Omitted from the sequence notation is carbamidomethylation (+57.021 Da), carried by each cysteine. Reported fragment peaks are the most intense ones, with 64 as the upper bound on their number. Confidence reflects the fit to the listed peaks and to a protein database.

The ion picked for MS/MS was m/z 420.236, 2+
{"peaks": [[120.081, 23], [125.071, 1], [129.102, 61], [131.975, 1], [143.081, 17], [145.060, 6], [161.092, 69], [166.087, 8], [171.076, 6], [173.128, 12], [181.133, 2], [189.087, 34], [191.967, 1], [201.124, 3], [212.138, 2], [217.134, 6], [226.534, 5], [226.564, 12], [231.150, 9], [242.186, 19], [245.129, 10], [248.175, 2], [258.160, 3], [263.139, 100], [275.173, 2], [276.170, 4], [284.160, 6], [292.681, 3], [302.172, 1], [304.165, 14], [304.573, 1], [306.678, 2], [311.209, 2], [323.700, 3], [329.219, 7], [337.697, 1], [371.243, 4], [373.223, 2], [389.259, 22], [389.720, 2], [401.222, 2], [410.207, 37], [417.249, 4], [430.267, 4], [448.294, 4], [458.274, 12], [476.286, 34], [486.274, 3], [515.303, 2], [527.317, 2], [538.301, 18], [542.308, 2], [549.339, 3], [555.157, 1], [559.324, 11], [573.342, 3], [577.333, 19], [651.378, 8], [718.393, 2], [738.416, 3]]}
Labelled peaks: 166.087 [y(1)], 263.139 [y(2)], 410.207 [y(3)], 538.301 [y(4)], 651.378 [y(5)], 738.416 [y(6)], 189.087 [b(2)], 302.172 [b(3)], 430.267 [b(4)], 577.333 [b(5)], 337.697 [b(6)++], 245.129 [y(2)-H2O], 171.076 [b(2)-H2O], 284.160 [b(3)-H2O], 559.324 [b(5)-H2O], 161.092 [a(2)], 549.339 [a(5)], 173.128 [int(SI-CO)], 201.124 [int(SI)], 242.186 [int(IK)], 248.175 [int(KF-CO)], 276.170 [int(KF)], 311.209 [int(SIK-H2O)], 329.219 [int(SIK)], 373.223 [int(KFP)], 476.286 [int(SIKF)], 120.081 [imm F]
Sequences that fit:
1. TSIKFPF (99%)
Modified residues: none; Chemical formula: C42H62N8O10; Calculated mass: 838.4589 Da; Intensity explained: 67%; Bonds covered: 6 of 6; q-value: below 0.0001; Organism: Fervidobacterium pennivorans; Precursor neutral mass: 838.457 Da

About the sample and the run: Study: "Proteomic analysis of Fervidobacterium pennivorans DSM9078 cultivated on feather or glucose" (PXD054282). Derived from Fervidobacterium pennivorans DSM 9078. The sample: strain: DSM 9078; genome: CP003260. The protein sample was treated with trypsin for digestion. The instrument was Orbitrap Exploris 480.